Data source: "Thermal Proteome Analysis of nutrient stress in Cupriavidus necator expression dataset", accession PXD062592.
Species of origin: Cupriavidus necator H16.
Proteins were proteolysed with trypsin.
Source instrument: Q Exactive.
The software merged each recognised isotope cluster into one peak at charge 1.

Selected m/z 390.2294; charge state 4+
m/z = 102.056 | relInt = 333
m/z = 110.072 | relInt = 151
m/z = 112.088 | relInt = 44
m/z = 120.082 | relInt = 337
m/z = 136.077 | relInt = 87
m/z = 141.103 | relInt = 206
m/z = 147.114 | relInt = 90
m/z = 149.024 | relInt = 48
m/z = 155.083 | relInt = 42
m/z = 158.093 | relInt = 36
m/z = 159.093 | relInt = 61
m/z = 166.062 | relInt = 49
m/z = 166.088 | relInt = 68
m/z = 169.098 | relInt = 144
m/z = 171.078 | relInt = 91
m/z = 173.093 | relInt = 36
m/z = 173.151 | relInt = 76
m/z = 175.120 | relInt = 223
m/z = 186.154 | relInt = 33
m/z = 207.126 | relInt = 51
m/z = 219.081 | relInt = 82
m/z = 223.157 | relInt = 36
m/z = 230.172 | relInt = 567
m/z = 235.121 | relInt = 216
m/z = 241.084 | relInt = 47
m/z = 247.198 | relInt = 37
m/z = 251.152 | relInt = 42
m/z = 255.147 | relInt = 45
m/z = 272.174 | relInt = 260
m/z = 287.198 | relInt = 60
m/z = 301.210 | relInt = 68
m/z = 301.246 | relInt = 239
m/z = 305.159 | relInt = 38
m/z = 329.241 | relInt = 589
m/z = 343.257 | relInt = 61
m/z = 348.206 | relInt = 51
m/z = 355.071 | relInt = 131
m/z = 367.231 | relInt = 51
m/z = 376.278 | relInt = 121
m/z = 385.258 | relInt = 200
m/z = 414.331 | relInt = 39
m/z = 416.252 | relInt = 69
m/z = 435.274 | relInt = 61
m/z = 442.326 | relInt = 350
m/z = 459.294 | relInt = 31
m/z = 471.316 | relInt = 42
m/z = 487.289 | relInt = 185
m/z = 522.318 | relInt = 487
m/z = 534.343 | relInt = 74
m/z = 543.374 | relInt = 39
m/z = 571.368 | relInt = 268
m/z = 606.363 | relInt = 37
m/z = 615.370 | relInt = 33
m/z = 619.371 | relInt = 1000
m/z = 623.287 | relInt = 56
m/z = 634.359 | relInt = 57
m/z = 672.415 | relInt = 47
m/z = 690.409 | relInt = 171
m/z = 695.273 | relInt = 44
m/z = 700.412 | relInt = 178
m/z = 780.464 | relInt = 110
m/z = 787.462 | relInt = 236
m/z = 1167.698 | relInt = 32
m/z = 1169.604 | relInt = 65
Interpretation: (tmt)-VIEEAPAPHIPR (50%) or (tmt)-VLEEAPAPHIPR (50%)
Measured neutral mass: 1556.888 Da
Ion assignments for the leading candidate: immonium E 102.06, immonium H 110.07, immonium R-17 112.09, int AP-28 141.10, y1-17 158.09, int AP 169.10, y1 175.12, y5^3 207.13, int HI-28 223.16, intact tag 230.17, int PH 235.12, int HI 251.15, y2-17 255.15, y2 272.17, a1 301.25, b1 329.24, int PHI 348.21, y3 385.26, a2 414.33, b2 442.33, y4 522.32, a3 543.37, b3 571.37, y5 619.37, a4 672.42, y6 690.41, b4 700.41, y7 787.46